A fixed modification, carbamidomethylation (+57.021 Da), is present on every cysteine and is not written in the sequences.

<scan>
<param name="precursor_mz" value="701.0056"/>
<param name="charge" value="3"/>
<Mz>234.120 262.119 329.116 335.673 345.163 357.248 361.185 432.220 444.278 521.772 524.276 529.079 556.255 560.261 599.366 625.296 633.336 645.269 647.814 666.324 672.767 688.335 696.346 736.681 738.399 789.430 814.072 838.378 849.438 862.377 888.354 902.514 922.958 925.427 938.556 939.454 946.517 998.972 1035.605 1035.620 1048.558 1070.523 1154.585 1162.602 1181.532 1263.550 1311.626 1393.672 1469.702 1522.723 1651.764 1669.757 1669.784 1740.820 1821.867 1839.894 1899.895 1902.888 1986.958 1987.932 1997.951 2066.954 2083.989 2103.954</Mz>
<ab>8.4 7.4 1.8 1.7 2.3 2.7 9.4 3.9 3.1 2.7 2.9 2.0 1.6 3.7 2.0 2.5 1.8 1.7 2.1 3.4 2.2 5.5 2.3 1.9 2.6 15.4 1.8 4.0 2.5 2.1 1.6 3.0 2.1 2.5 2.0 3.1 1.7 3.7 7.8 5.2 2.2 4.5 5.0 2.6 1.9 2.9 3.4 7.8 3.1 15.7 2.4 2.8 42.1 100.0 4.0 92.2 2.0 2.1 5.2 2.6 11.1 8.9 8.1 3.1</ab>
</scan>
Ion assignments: 1740.82 y14 | 1839.89 y15 | 1669.78 y13 | 1522.72 y12 | 361.19 b3 | 234.12 a2 | 1393.67 y11 | 262.12 b2 | 688.34 y11-H2O(2+) | 1986.96 y16 | 1821.87 y15-H2O | 432.22 b4 | 444.28 y4 | 357.25 y3 | 849.44 y7 | 1651.76 y13-H2O | 647.81 y10(2+)
Rank 1: NFVAFEVCREEEFSPLK
P(correct): 99%
Alternatives: none
Modified residues: only the fixed ones
Elemental formula: C95H141N23O29S
Monoisotopic mass: 2099.9986 Da
Precursor error: -1.7 ppm
Intensity explained: 66%
Bonds covered: 10 of 16
From protein: UDP-N-acetylhexosamine pyrophosphorylase-like protein 1 (Uap1l1, Q3TW96)
Taxon: Mus musculus
Measured neutral mass: 2099.995 Da
Stretches of unproven order: C8-E10, E11-F13, P15-K17

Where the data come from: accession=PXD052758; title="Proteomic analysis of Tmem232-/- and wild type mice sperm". Source species: Mus musculus. Recorded for this sample: material: sperm from caudal epididymis; time: 8 weeks old; multiplexed genotypes: Tmem232 knockout and wild type. Cleaved with trypsin. Spectra from timsTOF Pro. Fragment peaks have been charge-reduced to 1+ wherever their charge could be determined.